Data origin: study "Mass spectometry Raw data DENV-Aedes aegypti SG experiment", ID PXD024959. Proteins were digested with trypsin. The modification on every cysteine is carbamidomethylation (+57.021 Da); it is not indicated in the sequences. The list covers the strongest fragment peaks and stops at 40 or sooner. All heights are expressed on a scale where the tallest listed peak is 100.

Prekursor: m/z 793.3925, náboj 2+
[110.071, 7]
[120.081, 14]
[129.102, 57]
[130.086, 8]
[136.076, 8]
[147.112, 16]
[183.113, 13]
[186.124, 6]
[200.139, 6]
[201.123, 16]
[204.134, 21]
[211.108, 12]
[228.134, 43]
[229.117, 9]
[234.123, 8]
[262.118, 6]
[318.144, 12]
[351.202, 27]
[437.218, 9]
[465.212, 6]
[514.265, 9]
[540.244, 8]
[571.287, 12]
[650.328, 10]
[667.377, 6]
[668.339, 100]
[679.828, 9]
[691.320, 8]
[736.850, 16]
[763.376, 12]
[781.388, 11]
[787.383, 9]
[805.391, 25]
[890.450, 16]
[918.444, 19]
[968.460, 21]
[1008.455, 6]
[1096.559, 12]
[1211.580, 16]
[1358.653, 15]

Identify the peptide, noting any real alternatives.
1. INFDKYHPGYFGK (confident)

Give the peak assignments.
147.11: y1, 204.13: y2, 351.20: y3, 514.27: y4, 571.29: y5, 668.34: y6, 805.39: y7, 968.46: y8, 1096.56: y9, 1211.58: y10, 1358.65: y11, 679.83: y11^2, 736.85: y12^2, 228.13: b2, 781.39: b6, 918.44: b7, 129.10: y1-18, 130.09: y1-17, 186.12: y2-18, 211.11: b2-17, 763.38: b6-18, 200.14: a2, 890.45: a7, 234.12: int NF-28, 262.12: int NF, 318.14: int PGY, 465.21: int PGYF, 110.07: immonium H, 120.08: immonium F, 136.08: immonium Y